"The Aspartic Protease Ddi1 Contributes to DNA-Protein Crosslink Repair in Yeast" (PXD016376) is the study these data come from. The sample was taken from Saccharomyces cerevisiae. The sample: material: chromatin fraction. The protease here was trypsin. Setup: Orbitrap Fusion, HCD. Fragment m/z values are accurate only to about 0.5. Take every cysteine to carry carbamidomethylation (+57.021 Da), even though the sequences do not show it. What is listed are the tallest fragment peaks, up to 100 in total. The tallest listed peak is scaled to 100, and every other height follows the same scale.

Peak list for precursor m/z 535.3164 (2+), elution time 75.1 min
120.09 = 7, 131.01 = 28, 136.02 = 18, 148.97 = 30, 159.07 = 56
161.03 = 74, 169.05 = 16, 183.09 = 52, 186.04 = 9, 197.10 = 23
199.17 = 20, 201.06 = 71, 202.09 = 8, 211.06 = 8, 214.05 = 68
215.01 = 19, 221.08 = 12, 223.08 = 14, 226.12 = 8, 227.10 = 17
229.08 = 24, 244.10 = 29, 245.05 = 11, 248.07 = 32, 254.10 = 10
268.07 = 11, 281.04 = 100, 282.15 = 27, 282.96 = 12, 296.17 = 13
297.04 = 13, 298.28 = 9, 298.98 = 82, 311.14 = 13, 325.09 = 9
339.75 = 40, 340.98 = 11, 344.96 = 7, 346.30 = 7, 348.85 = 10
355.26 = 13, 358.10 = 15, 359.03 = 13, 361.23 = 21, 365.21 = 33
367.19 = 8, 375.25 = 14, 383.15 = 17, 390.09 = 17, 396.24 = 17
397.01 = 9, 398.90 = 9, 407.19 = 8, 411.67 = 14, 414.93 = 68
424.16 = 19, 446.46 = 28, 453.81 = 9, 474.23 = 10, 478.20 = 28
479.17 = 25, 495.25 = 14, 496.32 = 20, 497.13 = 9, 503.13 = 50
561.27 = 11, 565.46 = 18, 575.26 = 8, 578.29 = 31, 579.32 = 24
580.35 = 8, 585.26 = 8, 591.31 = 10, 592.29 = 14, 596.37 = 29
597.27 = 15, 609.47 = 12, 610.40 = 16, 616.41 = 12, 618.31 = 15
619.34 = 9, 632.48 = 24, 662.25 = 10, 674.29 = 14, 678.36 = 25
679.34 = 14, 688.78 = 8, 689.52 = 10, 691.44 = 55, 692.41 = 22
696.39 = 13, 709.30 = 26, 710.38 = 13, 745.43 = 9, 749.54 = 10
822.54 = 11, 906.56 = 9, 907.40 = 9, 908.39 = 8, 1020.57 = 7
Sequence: VNPIATILSAA
ID confidence: 0.99
Theoretical neutral mass: 1068.6179 Da; Error: +0.3 ppm; Matched intensity: 26%; Bond coverage: 8 of 10; Protein match: 3-isopropylmalate dehydrogenase (LEU2, P04173); Organism: Saccharomyces cerevisiae; Neutral mass: 1068.618 Da; Order not fixed by the main ion series: V1-N2
Labelled peaks: 161.03 is y2+; 248.07 is y3+; 361.23 is y4+; 474.23 is y5+; 575.26 is y6+; 214.05 is b2+; 311.14 is b3+; 424.16 is b4+; 495.25 is b5+; 596.37 is b6+; 709.30 is b7+; 822.54 is b8+; 197.10 is b2-NH3+; 407.19 is b4-NH3+; 478.20 is b5-NH3+; 578.29 is b6-H2O+; 691.44 is b7-H2O+; 186.04 is a2+; 396.24 is a4+; 692.41 is b7-H2O+ isotope; 710.38 is b7+ isotope